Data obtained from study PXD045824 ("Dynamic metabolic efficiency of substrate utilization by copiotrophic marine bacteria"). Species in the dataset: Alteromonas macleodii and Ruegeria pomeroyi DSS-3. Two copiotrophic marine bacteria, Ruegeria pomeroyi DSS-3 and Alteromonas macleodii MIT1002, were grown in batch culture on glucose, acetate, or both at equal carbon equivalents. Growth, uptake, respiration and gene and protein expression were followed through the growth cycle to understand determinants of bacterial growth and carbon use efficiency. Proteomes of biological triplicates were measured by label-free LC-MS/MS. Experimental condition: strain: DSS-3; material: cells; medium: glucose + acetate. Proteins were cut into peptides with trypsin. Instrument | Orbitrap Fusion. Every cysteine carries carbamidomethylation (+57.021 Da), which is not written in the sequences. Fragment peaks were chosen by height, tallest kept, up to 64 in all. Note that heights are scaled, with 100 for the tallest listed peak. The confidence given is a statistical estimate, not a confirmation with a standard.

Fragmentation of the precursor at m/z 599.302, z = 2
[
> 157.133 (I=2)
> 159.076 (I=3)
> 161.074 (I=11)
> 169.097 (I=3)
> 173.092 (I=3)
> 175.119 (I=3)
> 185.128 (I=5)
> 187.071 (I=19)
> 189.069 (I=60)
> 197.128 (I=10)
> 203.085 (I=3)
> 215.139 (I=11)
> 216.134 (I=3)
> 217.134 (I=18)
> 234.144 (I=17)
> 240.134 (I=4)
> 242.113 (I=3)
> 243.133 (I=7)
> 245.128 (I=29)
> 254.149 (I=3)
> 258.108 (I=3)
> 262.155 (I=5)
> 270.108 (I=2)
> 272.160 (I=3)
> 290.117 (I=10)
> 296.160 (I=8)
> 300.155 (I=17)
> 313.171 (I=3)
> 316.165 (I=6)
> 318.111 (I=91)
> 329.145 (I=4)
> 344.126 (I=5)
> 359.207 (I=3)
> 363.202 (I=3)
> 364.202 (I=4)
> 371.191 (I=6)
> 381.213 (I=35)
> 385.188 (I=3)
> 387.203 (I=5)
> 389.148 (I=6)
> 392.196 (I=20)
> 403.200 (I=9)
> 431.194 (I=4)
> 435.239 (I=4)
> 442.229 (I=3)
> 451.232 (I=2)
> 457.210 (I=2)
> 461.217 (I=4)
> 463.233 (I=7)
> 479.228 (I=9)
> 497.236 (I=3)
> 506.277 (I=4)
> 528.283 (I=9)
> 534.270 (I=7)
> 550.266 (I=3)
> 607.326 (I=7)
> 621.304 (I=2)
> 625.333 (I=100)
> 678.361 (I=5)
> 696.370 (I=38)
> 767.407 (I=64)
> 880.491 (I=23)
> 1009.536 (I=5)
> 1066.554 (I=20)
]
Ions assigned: 234.144 [y2 +SK] | 381.213 [y3 +F] | 528.283 [y4 +F] | 625.333 [y5 +P] | 313.171 [y5^2] | 696.370 [y6 +A] | 767.407 [y7 +A] | 880.491 [y8 +I] | 1009.536 [y9 +E] | 1066.554 [y10 +G] | 189.069 [b2 +MG] | 318.111 [b3 +E] | 431.194 [b4 +I] | 216.134 [y2-H2O] | 363.202 [y3-H2O] | 607.326 [y5-H2O] | 678.361 [y6-H2O] | 161.074 [a2] | 290.117 [a3] | 403.200 [a4] | 157.133 [int(IA-CO)] | 159.076 [int(GE-CO)] | 169.097 [int(AP)] | 185.128 [int(IA)] | 187.071 [int(GE)] | 215.139 [int(EI-CO)] | 217.134 [int(PF-CO)] | 240.134 [int(AAP)] | 243.133 [int(EI)] | 245.128 [int(PF)] | 300.155 [int(GEI)] | 316.165 [int(APF)] | 371.191 [int(GEIA)] | 387.203 [int(AAPF)] | 392.196 [int(PFF)] | 463.233 [int(APFF)] | 479.228 [int(PFFS)]
Peptide: MGEIAAPFFSK [0.99]
Modified residues: none
Formula: C56H84N12O15S
Calculated mass: 1196.5900 Da
Intensity explained: 87%
Backbone bonds with an ion: 9 of 10
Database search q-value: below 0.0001
Protein's organism: Ruegeria pomeroyi
Observed mass: 1196.589 Da
Stretches of unproven order: S10-K11